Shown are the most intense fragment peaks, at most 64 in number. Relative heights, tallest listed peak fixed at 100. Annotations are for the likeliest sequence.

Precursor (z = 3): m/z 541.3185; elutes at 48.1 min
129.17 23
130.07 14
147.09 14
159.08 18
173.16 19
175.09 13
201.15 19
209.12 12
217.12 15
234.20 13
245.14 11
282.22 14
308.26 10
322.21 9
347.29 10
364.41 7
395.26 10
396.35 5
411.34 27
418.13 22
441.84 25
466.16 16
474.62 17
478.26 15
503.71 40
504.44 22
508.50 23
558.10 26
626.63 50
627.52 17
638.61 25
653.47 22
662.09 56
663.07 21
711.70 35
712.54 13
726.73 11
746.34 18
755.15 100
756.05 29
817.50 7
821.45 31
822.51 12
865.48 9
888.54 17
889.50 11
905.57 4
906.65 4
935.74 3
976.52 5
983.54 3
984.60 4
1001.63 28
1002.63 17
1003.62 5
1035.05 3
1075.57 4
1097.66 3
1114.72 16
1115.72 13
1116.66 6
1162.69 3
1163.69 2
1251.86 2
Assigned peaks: 147.09: y1+ +K | 234.20: y2+ +S | 347.29: y3+ +L | 817.50: y7+ | 888.54: y8+ +A | 1001.63: y9+ +L | 1114.72: y10+ +L | 558.10: y10++ | 1251.86: y11+ +H | 626.63: y11++ | 418.13: y11+++ | 662.09: y12++ +A | 441.84: y12+++ | 711.70: y13++ +V | 755.15: y14++ +S | 503.71: y14+++ | 201.15: b2+ +IS | 638.61: b12++ | 129.17: y1-H2O+ | 217.12: y2-NH3+ | 983.54: y9-H2O+ | 984.60: y9-NH3+ | 1097.66: y10-NH3+ | 282.22: b3-H2O+ | 173.16: a2+ | 889.50: y8+ isotope | 1002.63: y9+ isotope | 1115.72: y10+ isotope
Best match: ISVAHLLAARQDLSK - 99%
Modifications: none
Theoretical neutral mass: 1620.9311 Da
Intensity explained: 58%
Backbone bonds with an ion: 11 of 14
Protein match: Protein FAM98A (FAM98A, Q8NCA5)
Position in protein: 263-277
Measured neutral mass: 1620.934 Da

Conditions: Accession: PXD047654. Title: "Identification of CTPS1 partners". The sample was sourced from Homo sapiens. Proteins were proteolysed with trypsin. The measurements used Orbitrap Fusion as the mass spectrometer and HCD for fragmentation. The fragment scans are low resolution (about ±0.5 m/z).